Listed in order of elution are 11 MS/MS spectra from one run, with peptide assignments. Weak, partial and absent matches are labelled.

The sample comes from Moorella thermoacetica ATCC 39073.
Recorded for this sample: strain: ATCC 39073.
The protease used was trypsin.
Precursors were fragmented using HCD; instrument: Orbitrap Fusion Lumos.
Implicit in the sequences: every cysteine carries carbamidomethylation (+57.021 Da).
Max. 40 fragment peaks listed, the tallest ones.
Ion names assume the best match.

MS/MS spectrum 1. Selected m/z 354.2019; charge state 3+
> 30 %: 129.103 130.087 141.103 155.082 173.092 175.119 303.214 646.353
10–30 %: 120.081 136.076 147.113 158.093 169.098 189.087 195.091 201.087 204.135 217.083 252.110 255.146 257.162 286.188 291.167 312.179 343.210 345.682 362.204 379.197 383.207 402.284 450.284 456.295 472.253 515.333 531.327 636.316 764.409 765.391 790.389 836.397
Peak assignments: 129.103 (y1-H2O) | 646.353 (y6) | 130.087 (y1-NH3) | 147.113 (y1) | 204.135 (y2) | 379.197 (y7-H2O++) | 169.098 (b2-NH3)
Best hit: KGVEARTNGK via the M+1 peak
Estimated probability: 0.70
Other contenders: none found

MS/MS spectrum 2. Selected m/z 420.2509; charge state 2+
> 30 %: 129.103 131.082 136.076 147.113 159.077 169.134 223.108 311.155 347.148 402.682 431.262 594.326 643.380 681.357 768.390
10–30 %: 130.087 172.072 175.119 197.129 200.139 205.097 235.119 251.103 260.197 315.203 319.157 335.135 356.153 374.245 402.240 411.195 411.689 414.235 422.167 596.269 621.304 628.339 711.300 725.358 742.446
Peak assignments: 129.103 (y1-H2O) | 169.134 (a2) | 147.113 (y1) | 643.380 (y7) | 315.203 (y3) | 130.087 (y1-NH3) | 742.446 (y8) | 200.139 (y2-H2O) | 197.129 (b2)
Best hit: PVGAISPAK
Estimated probability: 0.99
Other contenders: none found
Chemical formula: C38H66N10O11
Monoisotopic mass: 838.4913 Da
Share of listed intensity explained: 22%
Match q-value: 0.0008
Protein match: Dissimilatory sulfite reductase beta subunit (Moth_1600, Q2RI33)
Species: Moorella thermoacetica

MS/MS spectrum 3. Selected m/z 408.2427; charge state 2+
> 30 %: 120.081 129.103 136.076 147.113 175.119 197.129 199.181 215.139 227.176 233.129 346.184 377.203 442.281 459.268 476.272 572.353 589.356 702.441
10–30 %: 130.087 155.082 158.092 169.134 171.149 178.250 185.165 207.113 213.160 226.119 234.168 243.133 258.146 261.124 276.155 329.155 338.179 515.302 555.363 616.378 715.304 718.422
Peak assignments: 346.184 (y3) | 572.353 (y5) | 459.268 (y4) | 215.139 (a2) | 175.119 (y1) | 243.133 (b2) | 158.092 (y1-NH3) | 329.155 (y3-NH3)
Best hit: EILLGNR via the M+1 peak
Estimated probability: 0.98
Other contenders: none found
Chemical formula: C35H63N11O11
Monoisotopic mass: 813.4709 Da
Share of listed intensity explained: 27%
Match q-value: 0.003

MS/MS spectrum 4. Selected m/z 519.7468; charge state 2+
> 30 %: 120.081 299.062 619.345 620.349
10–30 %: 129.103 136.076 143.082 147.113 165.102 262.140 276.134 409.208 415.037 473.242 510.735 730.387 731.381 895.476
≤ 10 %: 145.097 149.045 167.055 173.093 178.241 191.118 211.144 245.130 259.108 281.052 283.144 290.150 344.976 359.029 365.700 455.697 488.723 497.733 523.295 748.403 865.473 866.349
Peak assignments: nothing assigned
Best hit: not identified

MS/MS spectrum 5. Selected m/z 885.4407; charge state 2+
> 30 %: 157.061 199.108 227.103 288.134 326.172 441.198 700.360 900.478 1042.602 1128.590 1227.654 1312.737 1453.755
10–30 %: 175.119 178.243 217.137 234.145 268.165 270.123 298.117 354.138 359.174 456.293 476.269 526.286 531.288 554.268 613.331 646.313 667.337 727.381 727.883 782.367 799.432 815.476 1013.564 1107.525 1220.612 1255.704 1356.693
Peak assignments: 441.198 (internal PEVD) | 900.478 (y8) | 1128.590 (y10) | 288.134 (a2) | 700.360 (y6) | 1227.654 (y11) | 326.172 (internal PEV) | 1453.755 (y13) | 727.883 (y13++ 13C) | 1013.564 (y9) | 613.331 (y5) | 727.381 (y13++) | 799.432 (y7) | 234.145 (y2) | 298.117 (b2-H2O) | 354.138 (internal SHE) | 1356.693 (y12) | 476.269 (y4)
Best hit: EWPEVDITVSHEISK via the M+1 peak
Estimated probability: 0.99
Other contenders: none found
Chemical formula: C79H121N19O27
Monoisotopic mass: 1767.8679 Da
Share of listed intensity explained: 51%
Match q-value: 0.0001

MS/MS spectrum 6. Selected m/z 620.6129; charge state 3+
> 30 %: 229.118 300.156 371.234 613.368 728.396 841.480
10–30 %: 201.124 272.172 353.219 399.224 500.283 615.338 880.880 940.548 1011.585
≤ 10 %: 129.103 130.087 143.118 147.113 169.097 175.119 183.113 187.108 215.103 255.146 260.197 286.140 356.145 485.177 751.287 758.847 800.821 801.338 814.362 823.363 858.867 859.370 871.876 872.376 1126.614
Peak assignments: 371.234 (y3-H2O) | 880.880 (y15++) | 615.338 (y5) | 823.363 (y14++) | 872.376 (y15-NH3++) | 147.113 (y1) | 260.197 (y2) | 758.847 (y13++) | 871.876 (y15-H2O++) | 814.362 (y14-H2O++) | 215.103 (b2) | 187.108 (a2) | 130.087 (y1-NH3) | 129.103 (y1-H2O)
Best hit: VDEGNTVTDYLPEEIK and a calcium ion in place of two protons (+37.947 Da), position not fixed by the fragments
Estimated probability: 0.40
Other contenders: none found

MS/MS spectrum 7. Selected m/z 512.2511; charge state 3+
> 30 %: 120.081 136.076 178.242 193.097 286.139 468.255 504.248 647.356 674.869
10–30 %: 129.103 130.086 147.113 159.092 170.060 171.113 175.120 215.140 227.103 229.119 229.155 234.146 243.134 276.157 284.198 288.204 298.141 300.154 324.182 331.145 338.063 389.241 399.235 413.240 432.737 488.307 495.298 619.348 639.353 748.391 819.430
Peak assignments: 136.076 (Y immonium) | 193.097 (a2) | 120.081 (F immonium) | 748.391 (y6) | 389.241 (y3) | 619.348 (y5) | 129.103 (y1-H2O) | 147.113 (y1) | 819.430 (y7) | 488.307 (y4) | 130.086 (y1-NH3) | 276.157 (y2)
Best hit: GYTSASFAEMVLEK via the M+2 peak
Estimated probability: 0.99
Other contenders: none found
Chemical formula: C68H105N15O23S
Monoisotopic mass: 1531.7228 Da
Share of listed intensity explained: 31%
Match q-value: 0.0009
Protein match: LL-diaminopimelate aminotransferase (dapL, Q2RK33)
Species: Moorella thermoacetica

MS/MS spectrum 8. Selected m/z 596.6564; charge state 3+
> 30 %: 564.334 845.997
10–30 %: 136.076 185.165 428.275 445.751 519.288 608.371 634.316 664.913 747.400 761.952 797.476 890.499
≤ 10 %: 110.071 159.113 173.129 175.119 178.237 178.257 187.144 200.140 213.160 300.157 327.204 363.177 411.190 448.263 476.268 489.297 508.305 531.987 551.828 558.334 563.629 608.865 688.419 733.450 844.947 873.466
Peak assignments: 634.316 (y6) | 747.400 (y7) | 519.288 (y5) | 175.119 (y1) | 411.190 (b4-H2O)
Best hit: EGEILIGAGTVLDATTAR via the M+1 peak
Estimated probability: 0.60
Other contenders: none found

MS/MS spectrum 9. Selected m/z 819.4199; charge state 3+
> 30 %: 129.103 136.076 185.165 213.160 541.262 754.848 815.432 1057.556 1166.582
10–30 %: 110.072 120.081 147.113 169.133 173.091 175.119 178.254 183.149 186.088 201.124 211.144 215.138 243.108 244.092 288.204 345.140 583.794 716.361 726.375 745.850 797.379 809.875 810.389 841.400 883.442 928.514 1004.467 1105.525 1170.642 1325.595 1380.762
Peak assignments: 1166.582 (y9) | 136.076 (Y immonium) | 175.119 (y1) | 120.081 (F immonium) | 110.072 (H immonium) | 186.088 (b2) | 243.108 (b3) | 883.442 (y7) | 583.794 (y9++)
Best hit: GQGLQVTVLDFMPWGYHHLTR via the M+1 peak
Estimated probability: 0.75
Other contenders: none found

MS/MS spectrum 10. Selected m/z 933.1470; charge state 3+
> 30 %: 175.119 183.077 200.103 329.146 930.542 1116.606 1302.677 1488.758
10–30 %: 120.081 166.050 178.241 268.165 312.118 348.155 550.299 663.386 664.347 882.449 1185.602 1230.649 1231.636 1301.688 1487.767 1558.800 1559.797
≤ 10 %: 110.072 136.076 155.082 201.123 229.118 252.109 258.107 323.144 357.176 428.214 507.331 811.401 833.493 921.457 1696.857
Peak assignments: 930.542 (y8) | 200.103 (b2) | 329.146 (b3) | 1116.606 (y10) | 183.077 (b2-NH3) | 175.119 (y1) | 1488.758 (y13 13C) | 1301.688 (y12) | 1559.797 (y14 13C) | 1487.767 (y13) | 663.386 (y5) | 550.299 (y4) | 120.081 (F immonium) | 312.118 (b3-NH3) | 1230.649 (y11) | 1558.800 (y14) | 348.155 (internal FAE) | 268.165 (internal PGI) | 833.493 (y7) | 428.214 (b4) | 258.107 (internal QE) | 229.118 (internal EV) | 252.109 (internal NH) | 155.082 (internal PG) | 357.176 (internal QEV) | 110.072 (H immonium) | 201.123 (internal EV-CO) | 323.144 (internal NHA)
Best hit: AQEVFAEIVNHAWANGEPGIIFLDR via the M+1 peak
Estimated probability: 0.65
Other contenders: AQEVFAEIVNHAWAN[+0.9840]GEPGIIFLDR 0.25; AQEVFAEIVN[+0.9840]HAWANGEPGIIFLDR 0.05
The 1 Da shift has two readings: isotope or deamidation.

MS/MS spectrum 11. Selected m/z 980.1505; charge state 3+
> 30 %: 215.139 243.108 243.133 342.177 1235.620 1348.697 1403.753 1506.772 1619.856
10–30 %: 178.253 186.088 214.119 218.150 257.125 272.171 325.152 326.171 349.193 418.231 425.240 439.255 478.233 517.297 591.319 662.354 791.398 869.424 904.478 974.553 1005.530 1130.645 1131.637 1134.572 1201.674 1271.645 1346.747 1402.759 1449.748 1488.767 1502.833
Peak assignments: 257.125 (b3) | 186.088 (b2) | 272.171 (y2) | 869.424 (y7) | 1271.645 (y11)
Best hit: GQAIITTDVGQHQMWAALFYGFTEPR via the M+1 peak
Estimated probability: 0.35
Other contenders: none found